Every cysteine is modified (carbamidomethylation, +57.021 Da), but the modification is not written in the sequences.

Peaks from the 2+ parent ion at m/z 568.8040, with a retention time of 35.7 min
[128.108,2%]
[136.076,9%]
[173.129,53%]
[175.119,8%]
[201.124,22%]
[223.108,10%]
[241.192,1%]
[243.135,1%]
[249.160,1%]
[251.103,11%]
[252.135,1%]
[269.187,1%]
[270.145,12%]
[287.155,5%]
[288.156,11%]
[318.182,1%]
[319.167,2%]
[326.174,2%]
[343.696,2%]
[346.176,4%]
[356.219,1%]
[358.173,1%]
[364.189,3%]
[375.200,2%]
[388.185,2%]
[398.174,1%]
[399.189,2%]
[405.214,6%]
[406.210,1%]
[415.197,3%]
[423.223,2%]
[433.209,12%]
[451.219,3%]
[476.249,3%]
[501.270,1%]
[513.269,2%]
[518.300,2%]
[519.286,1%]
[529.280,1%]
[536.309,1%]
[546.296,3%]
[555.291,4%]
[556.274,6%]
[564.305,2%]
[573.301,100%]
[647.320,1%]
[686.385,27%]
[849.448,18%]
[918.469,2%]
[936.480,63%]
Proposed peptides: {"SLSYLPTAER": 0.99}
Elemental formula: C50H81N13O17 | Theoretical neutral mass: 1135.5873 Da | Precursor mass error: +5.4 ppm | Share of listed intensity explained: 92% | Protein: Synaptotagmin-12 (SYT12, Q8IV01) | Protein positions: 290-299 | Observed mass: 1135.593 Da | Order taken from the database: S1-L2, A8-E9
Explained peaks:
[128.108,2%] n/a
[136.076,9%] immonium Y
[173.129,53%] a2
[175.119,8%] y1
[201.124,22%] b2
[223.108,10%] internal SY-CO
[241.192,1%] n/a
[243.135,1%] n/a
[249.160,1%] n/a
[251.103,11%] internal SY
[252.135,1%] n/a
[269.187,1%] n/a
[270.145,12%] b3-H2O
[287.155,5%] y5(2+)
[288.156,11%] b3
[318.182,1%] n/a
[319.167,2%] n/a
[326.174,2%] n/a
[343.696,2%] y6(2+)
[346.176,4%] internal LSY-H2O
[356.219,1%] n/a
[358.173,1%] y3-NH3
[364.189,3%] internal LSY
[375.200,2%] y3
[388.185,2%] n/a
[398.174,1%] n/a
[399.189,2%] internal PTAE
[405.214,6%] n/a
[406.210,1%] n/a
[415.197,3%] n/a
[423.223,2%] a4
[433.209,12%] b4-H2O
[451.219,3%] b4
[476.249,3%] y4
[501.270,1%] n/a
[513.269,2%] n/a
[518.300,2%] n/a
[519.286,1%] n/a
[529.280,1%] n/a
[536.309,1%] a5
[546.296,3%] b5-H2O
[555.291,4%] y5-H2O
[556.274,6%] y5-NH3
[564.305,2%] b5
[573.301,100%] y5
[647.320,1%] n/a
[686.385,27%] y6
[849.448,18%] y7
[918.469,2%] y8-H2O
[936.480,63%] y8

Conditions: Sample origin: Homo sapiens. Dissociation method: HCD.